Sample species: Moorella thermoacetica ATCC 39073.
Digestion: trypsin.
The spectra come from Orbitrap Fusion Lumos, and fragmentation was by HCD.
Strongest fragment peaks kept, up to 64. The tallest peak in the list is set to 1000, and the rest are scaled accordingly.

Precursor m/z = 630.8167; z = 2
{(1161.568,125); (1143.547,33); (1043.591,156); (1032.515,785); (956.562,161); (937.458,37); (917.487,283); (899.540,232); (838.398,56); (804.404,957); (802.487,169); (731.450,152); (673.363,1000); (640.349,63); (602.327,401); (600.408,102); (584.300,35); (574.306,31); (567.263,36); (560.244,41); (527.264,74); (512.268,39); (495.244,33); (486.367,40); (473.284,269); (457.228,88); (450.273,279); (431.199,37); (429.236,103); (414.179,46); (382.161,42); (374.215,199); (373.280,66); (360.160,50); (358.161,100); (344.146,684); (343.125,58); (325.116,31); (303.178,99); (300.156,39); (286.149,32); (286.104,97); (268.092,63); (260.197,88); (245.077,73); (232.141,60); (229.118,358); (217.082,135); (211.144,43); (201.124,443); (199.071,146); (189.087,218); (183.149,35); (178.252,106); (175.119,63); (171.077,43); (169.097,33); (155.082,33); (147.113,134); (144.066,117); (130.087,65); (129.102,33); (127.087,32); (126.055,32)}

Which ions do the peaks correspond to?
175.119 y1
201.124 a2
229.118 b2
232.141 y2
245.077 internal ED
286.149 y3-NH3
300.156 internal AEV
303.178 y3
344.146 b3
358.161 internal EDL
360.160 internal DLM
374.215 y4
429.236 a4
431.199 internal DLMA
457.228 b4
473.284 y5
602.327 y6
673.363 y7
804.404 y8
917.487 y9
1032.515 y10
1143.547 y11-H2O
1161.568 y11

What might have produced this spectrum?
VEDLMAEVAAGR
Conf.: 99%
Likely interfering peptide: DTSGPAMNILIK, charge 2, m/z 630.34; its peaks: y1 147.113, b2 217.082, y2 260.197, y3 373.280, y4 486.367, y5 600.408, y6 731.450, y7 802.487, y8 899.540, y9 956.562, y10 1043.591